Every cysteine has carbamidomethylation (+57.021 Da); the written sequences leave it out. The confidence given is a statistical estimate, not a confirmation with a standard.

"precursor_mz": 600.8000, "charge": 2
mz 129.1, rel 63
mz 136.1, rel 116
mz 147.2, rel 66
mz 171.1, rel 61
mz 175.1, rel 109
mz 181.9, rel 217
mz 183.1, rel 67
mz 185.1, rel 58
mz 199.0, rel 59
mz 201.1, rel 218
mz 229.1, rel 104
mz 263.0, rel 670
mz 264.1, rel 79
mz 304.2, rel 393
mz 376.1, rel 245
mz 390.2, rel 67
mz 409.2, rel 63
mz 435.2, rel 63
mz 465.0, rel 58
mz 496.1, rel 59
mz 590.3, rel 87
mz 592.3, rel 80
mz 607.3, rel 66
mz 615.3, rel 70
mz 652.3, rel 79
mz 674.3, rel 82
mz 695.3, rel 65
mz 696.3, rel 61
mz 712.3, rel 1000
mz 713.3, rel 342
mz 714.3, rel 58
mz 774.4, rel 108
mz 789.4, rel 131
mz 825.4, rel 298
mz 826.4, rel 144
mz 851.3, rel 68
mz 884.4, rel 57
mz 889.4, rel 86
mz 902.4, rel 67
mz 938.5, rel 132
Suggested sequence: DM[Oxidation]ILPPVDER
Match confidence: 99%
Runners-up: none
Modifications: oxidation on M2
Theoretical neutral mass: 1199.5856 Da
Precursor error: -0.1 ppm
Protein match: branched-chain-amino-acid transaminase (Tery_0889, Q117N4)
Protein positions: 318-327
Species: Trichodesmium erythraeum
Ion assignments:
ion	m/z
y1	175.1
b2	263.0
y2	304.2
b3	376.1
y5	615.3
y6-NH3	695.3
y6	712.3
y6 iso1	713.3
y7	825.4
y7 iso1	826.4
y8	938.5

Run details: Origin (species): Trichodesmium erythraeum IMS101. Sample conditions: strain: IMS101. Cleavage enzyme: trypsin. Instrument = Orbitrap Fusion. Fragments were measured at unit resolution, so match them within 0.5 m/z.